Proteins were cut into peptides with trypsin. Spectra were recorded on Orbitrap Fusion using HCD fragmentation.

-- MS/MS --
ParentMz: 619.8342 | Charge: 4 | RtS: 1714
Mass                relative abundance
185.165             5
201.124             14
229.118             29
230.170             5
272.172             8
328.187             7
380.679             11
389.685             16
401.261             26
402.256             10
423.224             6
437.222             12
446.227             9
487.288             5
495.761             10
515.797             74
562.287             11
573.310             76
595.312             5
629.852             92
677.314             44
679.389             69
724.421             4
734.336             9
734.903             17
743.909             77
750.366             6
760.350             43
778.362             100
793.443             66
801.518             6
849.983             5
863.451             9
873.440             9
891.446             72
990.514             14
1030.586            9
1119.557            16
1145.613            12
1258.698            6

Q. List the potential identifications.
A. (tmt)-ATC(cam)DTIVEVLN(deam)GGDATK(tmt)PR - 0.99

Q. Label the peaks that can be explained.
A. 778.362 [b5] | 629.852 [y10²⁺] | 743.909 [y12²⁺] | 573.310 [y9²⁺] | 515.797 [y8²⁺] | 891.446 [b6] | 679.389 [y11²⁺] | 793.443 [y13²⁺] | 677.314 [b4] | 760.350 [b5-H2O] | 229.118 [int(VE)] | 401.261 [y5²⁺] | 734.903 [y12-H2O²⁺] | 1119.557 [b8] | 990.514 [b7] | 201.124 [int(VE-CO)] | 1145.613 [y9] | 562.287 [b3] | 402.256 [b2] | 863.451 [a6] | 873.440 [b6-H2O] | 1030.586 [y8] | 272.172 [y2] | 328.187 [int(VEV)] | 801.518 [y5] | 750.366 [a5] | 1258.698 [y10] | 230.170 [whole tag] | 487.288 [y7²⁺] | 849.983 [y14²⁺]

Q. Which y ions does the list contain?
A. y2, y5, y7, y8, y9, y10, y11, y12, y13 and y14.

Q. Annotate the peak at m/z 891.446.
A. m/z 891.446 is due to b6, that is, the first 6 residues (ATCDTI), charge 1+.

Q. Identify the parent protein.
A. Uncharacterized protein (CHLRE_09g392867v5, A0A2K3DCH9), residues 1395 to 1413; number of other genes with the same peptide: 1.